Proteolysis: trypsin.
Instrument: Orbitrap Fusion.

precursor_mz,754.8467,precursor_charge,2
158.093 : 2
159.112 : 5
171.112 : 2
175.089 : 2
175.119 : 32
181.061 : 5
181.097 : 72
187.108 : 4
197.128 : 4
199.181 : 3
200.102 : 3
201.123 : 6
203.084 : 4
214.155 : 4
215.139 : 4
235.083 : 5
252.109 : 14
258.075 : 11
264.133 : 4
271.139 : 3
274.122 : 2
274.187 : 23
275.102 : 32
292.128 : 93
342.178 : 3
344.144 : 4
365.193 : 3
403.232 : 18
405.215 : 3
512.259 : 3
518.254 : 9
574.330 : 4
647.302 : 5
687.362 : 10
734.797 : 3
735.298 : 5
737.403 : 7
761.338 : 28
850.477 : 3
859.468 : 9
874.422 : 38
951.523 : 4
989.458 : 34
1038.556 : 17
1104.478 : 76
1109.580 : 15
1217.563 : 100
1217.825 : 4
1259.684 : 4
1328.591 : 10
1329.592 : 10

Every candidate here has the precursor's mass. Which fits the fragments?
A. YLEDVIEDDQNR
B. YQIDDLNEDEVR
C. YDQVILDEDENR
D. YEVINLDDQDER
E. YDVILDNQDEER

YQIDDLNEDEVR, option B.

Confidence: 0.99
Peak assignments:
1217.563 y10
292.128 b2
1104.478 y9
874.422 y7
989.458 y8
175.119 y1
275.102 b2-NH3
761.338 y6
274.187 y2
403.232 y3
1329.592 y11-NH3 isotope
1328.591 y11-NH3
518.254 y4
647.302 y5
344.144 int(IDD)
264.133 a2
405.215 b3
274.122 b2-H2O
158.093 y1-NH3